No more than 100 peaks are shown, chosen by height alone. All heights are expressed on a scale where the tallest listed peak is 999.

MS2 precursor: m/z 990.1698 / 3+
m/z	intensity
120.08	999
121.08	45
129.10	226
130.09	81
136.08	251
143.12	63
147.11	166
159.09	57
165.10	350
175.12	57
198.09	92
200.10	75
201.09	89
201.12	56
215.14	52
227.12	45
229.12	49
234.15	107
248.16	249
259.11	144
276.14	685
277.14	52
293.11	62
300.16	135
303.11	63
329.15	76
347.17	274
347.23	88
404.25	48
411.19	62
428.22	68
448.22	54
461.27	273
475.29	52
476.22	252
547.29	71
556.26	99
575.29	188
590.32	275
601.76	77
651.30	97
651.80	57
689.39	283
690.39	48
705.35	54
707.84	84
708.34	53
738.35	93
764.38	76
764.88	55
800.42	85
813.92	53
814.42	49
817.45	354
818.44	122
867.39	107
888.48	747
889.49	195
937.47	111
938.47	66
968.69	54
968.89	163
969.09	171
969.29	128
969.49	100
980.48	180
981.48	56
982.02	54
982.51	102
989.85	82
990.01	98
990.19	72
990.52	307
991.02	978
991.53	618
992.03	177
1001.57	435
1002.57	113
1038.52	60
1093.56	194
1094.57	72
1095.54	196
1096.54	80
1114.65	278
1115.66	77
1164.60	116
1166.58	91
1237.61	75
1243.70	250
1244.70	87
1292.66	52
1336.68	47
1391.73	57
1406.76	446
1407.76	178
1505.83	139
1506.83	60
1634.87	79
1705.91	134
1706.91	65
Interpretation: [Carbamidomethyl]-NMITGTSQADC[Carbamidomethyl]AVLIVAAGTGEFEAGISK
Assignment confidence: less likely
Next best: -
Assignments: 120.08 (F immonium); 121.08 (F immonium isotope); 129.10 (y1-H2O+); 130.09 (y1-NH3+); 147.11 (y1+); 234.15 (y2+); 303.11 (b2+); 347.23 (y3+); 404.25 (y4+); 475.29 (y5+); 556.26 (b5-H2O+); 937.47 (y9+); 938.47 (y9+ isotope); 1038.52 (y10+); 1095.54 (y11+); 1096.54 (y11+ isotope); 1166.58 (y12+); 1237.61 (y13+); 1336.68 (y14+)

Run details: Material from Bombyx mori was analysed. Recorded for this sample: extract: HILIC glycopeptide enrichment, trypsin in-solution digest. Proteins were digested with trypsin. Run on Q Exactive HF, fragmented with HCD.